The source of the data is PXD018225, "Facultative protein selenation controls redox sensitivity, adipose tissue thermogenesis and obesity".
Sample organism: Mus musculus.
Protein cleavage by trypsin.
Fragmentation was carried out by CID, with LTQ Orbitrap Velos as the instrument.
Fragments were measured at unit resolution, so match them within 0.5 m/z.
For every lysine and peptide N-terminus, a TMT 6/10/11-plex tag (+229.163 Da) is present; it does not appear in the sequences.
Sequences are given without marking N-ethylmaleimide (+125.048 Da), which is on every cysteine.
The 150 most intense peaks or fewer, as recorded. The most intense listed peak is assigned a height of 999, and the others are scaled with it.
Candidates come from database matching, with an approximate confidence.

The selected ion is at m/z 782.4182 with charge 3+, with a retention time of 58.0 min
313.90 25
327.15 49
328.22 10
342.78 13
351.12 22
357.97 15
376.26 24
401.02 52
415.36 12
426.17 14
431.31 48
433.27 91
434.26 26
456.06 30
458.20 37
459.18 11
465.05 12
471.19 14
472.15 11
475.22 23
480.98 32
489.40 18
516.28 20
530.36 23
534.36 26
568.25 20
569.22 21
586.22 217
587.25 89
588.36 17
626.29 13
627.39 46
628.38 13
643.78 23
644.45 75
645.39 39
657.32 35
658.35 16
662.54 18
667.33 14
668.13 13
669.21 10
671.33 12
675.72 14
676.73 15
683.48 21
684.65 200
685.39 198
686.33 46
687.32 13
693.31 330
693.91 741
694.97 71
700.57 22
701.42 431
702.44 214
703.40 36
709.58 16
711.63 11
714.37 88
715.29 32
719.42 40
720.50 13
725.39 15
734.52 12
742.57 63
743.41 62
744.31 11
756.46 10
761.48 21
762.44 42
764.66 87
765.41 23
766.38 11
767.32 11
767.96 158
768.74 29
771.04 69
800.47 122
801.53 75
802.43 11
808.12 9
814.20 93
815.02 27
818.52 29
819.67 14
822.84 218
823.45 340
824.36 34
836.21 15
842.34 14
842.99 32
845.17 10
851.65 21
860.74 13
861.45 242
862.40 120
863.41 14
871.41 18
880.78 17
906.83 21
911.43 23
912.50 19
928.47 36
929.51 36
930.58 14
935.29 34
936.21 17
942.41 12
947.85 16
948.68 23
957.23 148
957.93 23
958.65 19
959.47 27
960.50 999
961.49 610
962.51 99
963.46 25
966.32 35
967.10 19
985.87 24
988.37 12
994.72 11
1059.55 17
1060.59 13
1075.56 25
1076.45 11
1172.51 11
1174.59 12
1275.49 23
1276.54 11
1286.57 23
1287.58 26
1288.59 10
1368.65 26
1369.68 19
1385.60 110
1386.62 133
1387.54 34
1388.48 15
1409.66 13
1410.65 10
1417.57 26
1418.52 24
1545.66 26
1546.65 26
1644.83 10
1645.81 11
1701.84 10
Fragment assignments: no ion series assigned
Peptide: no confident match
Observed mass: 2344.233 Da